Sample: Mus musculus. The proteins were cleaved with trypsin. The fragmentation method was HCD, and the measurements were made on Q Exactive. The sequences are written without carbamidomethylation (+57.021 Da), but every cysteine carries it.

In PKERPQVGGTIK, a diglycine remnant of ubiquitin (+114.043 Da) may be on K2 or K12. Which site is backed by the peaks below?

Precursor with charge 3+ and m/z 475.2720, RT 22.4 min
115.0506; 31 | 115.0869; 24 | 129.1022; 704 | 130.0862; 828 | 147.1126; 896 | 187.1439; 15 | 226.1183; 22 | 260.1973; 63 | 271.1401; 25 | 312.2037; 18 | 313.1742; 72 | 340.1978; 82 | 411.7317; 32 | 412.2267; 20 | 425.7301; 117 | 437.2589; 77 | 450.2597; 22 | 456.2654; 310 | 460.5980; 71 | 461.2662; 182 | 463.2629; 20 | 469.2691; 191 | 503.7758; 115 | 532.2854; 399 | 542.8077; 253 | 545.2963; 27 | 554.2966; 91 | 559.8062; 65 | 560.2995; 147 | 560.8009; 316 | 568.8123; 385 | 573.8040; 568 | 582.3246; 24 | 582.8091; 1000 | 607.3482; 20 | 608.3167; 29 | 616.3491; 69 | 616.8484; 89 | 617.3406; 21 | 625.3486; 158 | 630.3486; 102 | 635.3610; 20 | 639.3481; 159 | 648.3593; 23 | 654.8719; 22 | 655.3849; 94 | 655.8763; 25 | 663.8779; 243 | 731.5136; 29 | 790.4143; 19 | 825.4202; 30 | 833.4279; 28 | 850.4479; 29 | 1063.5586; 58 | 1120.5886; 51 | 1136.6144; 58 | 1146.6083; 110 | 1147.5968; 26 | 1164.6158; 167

The modification lies on K2, hence PK[GG]ERPQVGGTIK. ion(s): y1+ at 147.1126, b9++ at 532.2854 and b10++ at 582.8091 | fits: K2 | does not fit: K12.

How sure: 0.99
Fragment ions: internal GG (115.0506) | y1-H2O+ (129.1022) | y1-NH3+ (130.0862) | y1+ (147.1126) | b3-H2O++ (226.1183) | y2+ (260.1973) | a2+ (312.2037) | b4++ (313.1742) | b2+ (340.1978) | b6++ (425.7301) | precursor-H2O+++ (469.2691) | b8++ (503.7758) | b9++ (532.2854) | y10++ (542.8077) | b10-H2O++ (573.8040) | b10++ (582.8091) | b4-NH3+ (608.3167) | b4+ (625.3486) | b11-H2O++ (630.3486) | b11++ (639.3481) | y11-H2O++ (654.8719) | y11++ (663.8779) | b6-NH3+ (833.4279) | b6+ (850.4479) | b9+ (1063.5586) | a10+ (1136.6144) | b10-H2O+ (1146.6083) | b10-NH3+ (1147.5968) | b10+ (1164.6158)